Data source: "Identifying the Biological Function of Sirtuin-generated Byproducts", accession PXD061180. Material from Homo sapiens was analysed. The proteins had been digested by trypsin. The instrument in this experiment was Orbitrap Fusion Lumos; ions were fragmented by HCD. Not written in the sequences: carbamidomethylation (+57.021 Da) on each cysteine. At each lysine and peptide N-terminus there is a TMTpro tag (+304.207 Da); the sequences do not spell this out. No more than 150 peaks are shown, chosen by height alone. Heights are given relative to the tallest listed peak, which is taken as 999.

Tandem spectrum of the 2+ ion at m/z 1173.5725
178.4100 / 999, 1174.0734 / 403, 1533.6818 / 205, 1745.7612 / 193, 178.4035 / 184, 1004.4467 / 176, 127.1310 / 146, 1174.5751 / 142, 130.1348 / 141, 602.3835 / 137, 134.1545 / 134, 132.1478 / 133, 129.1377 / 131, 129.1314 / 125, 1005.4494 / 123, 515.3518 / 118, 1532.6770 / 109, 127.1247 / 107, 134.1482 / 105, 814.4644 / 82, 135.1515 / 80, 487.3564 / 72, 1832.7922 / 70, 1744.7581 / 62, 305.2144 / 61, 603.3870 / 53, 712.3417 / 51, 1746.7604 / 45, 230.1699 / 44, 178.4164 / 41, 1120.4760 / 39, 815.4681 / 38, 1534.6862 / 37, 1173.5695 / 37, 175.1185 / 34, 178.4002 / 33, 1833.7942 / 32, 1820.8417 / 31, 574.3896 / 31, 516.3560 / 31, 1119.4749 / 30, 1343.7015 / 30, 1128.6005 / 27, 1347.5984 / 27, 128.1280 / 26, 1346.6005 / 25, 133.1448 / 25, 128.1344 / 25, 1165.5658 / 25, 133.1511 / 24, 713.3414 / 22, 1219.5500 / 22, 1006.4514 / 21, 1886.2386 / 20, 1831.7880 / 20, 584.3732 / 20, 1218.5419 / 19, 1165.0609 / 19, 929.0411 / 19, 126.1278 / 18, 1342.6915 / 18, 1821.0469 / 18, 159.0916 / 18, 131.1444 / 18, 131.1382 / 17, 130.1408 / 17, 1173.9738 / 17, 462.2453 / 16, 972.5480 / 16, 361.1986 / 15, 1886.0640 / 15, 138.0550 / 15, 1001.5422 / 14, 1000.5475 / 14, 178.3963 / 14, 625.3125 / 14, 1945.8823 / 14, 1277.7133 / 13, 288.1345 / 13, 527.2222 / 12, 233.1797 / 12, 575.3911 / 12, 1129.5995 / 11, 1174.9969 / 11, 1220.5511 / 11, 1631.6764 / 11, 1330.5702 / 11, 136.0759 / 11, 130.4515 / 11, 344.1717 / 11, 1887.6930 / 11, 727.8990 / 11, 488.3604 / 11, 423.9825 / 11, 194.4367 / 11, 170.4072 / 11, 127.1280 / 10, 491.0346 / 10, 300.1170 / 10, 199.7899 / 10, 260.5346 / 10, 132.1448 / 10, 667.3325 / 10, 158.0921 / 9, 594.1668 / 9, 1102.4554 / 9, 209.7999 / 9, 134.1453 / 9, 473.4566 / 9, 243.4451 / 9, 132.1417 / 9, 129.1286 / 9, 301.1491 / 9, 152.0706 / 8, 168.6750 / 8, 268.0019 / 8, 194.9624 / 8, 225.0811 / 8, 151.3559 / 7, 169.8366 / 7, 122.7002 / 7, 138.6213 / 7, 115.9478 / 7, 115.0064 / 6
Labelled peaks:
- 1004.4467: y7
- 127.1310: reporter ion
- 130.1348: reporter ion
- 602.3835: b3
- 134.1545: reporter ion
- 132.1478: reporter ion
- 129.1377: reporter ion
- 129.1314: reporter ion
- 1005.4494: y7 isotope
- 515.3518: b2
- 1532.6770: y11
- 127.1247: reporter ion
- 134.1482: reporter ion
- 814.4644: b5
- 135.1515: reporter ion
- 487.3564: a2
- 1744.7581: y13
- 305.2144: whole tag
- 603.3870: b3 isotope
- 712.3417: y5
- 1120.4760: y8 isotope
- 815.4681: b5 isotope
- 1173.5695: precursor 2+
- 175.1185: y1
- 574.3896: a3
- 516.3560: b2 isotope
- 1119.4749: y8
- 1343.7015: b9 isotope
- 1128.6005: b7
- 1347.5984: y10 isotope
- 128.1280: reporter ion
- 1346.6005: y10
- 133.1448: reporter ion
- 128.1344: reporter ion
- 1165.5658: precursor-NH3 2+ isotope
- 133.1511: reporter ion
- 713.3414: y5 isotope
- 1219.5500: y9 isotope
- 1006.4514: y7 2nd isotope
- 1831.7880: y14
- 584.3732: b3-H2O
- 1218.5419: y9
- 1165.0609: precursor-NH3 2+
- 126.1278: reporter ion
- 1342.6915: b9
- 159.0916: imm(W)
- 131.1444: reporter ion
- 131.1382: reporter ion
- 130.1408: reporter ion
- 462.2453: y3
- 972.5480: a6
- 361.1986: y2
- 1001.5422: b6 isotope
- 1000.5475: b6
- 625.3125: y4
- 527.2222: internal PDWQ
- 575.3911: a3 isotope
- 1129.5995: b7 isotope
- 1220.5511: y9 2nd isotope
- 136.0759: imm(Y)
- 344.1717: y2-NH3
- 488.3604: a2 isotope
- 127.1280: reporter ion
- 300.1170: internal SPD
- 132.1448: reporter ion
- 158.0921: y1-NH3
- 1102.4554: y8-NH3
- 134.1453: reporter ion
- 132.1417: reporter ion
- 129.1286: reporter ion
ID: PLSPDWQVDYESYTWR (confidence 0.99)
Intensity explained: 52% | Cleavages seen: 12 of 15 | Protein match: Elongation factor 1-gamma (EEF1G, P26641) | Protein's organism: Homo sapiens | Specificity: one end was not made by the enzyme | Stretches of unproven order: P1-L2, P4-D5, Y10-E11